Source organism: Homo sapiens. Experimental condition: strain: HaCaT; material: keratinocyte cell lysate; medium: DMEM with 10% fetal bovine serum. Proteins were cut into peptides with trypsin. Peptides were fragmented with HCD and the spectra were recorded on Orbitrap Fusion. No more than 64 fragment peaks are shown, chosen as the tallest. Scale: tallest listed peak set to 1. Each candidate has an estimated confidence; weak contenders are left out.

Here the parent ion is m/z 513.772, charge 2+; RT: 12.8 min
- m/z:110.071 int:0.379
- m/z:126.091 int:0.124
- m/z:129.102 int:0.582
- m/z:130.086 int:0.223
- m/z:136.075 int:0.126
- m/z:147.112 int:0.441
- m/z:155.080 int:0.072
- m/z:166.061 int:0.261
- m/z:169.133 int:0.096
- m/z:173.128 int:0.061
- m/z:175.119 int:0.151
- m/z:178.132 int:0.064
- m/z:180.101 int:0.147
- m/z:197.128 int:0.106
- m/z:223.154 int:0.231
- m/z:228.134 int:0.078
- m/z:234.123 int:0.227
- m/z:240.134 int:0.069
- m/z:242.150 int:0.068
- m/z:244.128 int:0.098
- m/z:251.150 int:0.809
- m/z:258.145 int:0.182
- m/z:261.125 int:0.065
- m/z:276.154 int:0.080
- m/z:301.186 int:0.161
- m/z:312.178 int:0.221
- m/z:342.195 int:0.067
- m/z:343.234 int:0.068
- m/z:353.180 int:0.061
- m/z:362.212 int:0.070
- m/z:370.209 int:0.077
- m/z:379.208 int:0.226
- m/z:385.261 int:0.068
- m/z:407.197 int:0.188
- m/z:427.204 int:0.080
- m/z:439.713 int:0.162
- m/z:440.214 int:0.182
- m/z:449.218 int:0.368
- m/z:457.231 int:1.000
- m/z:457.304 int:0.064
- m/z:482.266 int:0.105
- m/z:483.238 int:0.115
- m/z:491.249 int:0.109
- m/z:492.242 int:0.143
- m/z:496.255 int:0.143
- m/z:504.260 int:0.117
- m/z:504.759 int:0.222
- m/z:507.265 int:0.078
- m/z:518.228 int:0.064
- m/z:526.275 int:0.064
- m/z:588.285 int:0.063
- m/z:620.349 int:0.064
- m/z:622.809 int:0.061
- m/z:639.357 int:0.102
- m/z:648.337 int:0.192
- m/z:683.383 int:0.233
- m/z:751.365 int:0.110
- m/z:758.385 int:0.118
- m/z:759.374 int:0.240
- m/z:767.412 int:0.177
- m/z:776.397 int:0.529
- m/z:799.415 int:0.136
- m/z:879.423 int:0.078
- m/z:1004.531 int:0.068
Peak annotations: 147.112 -> y1 +K; 276.154 -> y2 +E; 407.197 -> y3 +M; 648.337 -> y5 +LQ; 776.397 -> y6 +Q; 457.231 -> y7(2+) +H; 251.150 -> b2 +LH; 379.208 -> b3 +Q; 620.349 -> b5 +LQ; 129.102 -> y1-18; 130.086 -> y1-17; 258.145 -> y2-18; 518.228 -> y4-17; 758.385 -> y6-18; 759.374 -> y6-17; 223.154 -> a2; 242.150 -> int. QL; 370.209 -> int. QLQ; 507.265 -> int. HQLQ; 110.071 -> imm(H)
Hits:
  LHQLQMEK [high]
Modifications: none; Formula: C44H75N13O13S; Precursor neutral mass: 1025.529 Da; Order taken from the database: L4-Q5